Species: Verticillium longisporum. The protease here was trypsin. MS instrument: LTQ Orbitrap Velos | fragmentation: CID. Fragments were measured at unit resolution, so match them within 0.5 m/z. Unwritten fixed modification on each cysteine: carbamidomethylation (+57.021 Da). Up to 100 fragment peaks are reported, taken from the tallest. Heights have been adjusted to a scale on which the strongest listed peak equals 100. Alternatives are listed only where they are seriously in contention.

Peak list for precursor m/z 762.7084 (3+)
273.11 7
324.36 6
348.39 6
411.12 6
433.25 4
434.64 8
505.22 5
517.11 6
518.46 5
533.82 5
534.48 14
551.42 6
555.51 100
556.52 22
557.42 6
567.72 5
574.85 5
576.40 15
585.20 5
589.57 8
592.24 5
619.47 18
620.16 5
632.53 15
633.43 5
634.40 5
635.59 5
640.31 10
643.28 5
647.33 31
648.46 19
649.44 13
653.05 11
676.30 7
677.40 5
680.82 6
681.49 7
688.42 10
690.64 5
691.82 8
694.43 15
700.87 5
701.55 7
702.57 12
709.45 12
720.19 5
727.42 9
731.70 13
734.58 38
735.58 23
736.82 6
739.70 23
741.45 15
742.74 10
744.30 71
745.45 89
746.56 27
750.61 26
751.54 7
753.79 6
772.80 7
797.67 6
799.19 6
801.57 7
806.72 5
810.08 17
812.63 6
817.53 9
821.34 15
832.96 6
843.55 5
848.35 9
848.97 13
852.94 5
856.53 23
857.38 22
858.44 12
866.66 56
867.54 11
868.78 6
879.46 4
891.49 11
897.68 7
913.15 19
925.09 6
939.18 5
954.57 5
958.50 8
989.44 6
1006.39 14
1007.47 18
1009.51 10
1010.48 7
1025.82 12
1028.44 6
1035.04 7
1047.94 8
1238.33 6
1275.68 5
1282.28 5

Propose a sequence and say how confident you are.
TSSWLAYGNHVSDAELPSPVR (confidence 95%)

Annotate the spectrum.
555.51 (y5); 556.52 (y5 iso1); 576.40 (y11-18^2); 739.70 (y14^2); 745.45 (b14^2); 810.08 (b15^2); 821.34 (y15^2); 848.35 (b8-18); 856.53 (y16^2); 866.66 (b16^2); 913.15 (y17^2); 958.50 (b18^2); 1006.39 (y18^2)

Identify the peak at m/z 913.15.
At m/z 913.15 the ion is y17^2, which denotes the last 17 residues (LAYGNHVSDAELPSPVR), charge 2+.

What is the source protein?
Uncharacterized protein (BN1723_010944, A0A0G4L2Y9), residues 599 to 619 (not unique: other genes encoding it, 1).

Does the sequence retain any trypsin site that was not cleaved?
Missed sites: 0.